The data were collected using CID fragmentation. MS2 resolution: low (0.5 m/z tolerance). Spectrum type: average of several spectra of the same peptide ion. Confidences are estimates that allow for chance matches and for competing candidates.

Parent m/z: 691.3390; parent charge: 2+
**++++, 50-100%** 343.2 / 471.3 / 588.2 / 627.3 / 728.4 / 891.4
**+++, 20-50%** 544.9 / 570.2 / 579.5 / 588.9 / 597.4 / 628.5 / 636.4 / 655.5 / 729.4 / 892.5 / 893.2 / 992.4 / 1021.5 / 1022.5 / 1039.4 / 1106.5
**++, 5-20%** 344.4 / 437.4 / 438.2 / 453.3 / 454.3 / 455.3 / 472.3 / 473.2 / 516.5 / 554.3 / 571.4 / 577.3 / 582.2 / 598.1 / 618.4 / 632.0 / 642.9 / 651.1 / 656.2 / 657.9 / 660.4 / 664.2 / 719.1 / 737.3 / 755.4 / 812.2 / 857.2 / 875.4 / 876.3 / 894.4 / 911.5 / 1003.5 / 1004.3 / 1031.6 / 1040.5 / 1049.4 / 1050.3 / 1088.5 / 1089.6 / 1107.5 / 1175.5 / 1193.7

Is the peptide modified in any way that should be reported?
Negative.

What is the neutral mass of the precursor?
1380.663 Da, where the mass equals 2 times (m/z − 1.00728).

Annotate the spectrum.
343.2 y3 +PAR
471.3 y4 +Q
570.2 y5 +V
627.3 y6 +G
728.4 y7 +T
891.4 y8 +Y
992.4 y9 +T
1049.4 y10 +G
1106.5 y11 +G
597.4 y12++ +S
755.4 b8
812.2 b9 +G
911.5 b10 +V
1039.4 b11 +Q
453.3 y4-H2O
437.4 y8-H2O++
1031.6 y10-H2O
1088.5 y11-H2O
1175.5 y12-H2O
632.0 y13-H2O++
737.3 b8-H2O
1021.5 b11-H2O
472.3 y4 iso1
729.4 y7 iso1
892.5 y8 iso1
1022.5 b11-H2O iso1
1040.5 b11 iso1
1050.3 y10 iso1
1089.6 y11-H2O iso1
1107.5 y11 iso1

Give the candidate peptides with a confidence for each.
#1 TSSGGTYTGVQPAR (confidence 99%)

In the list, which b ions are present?
b8, b9, b10 and b11.

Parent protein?
Uracil phosphoribosyltransferase 2 (SPAC1399.04c, Q9HE15), residues 65 to 78.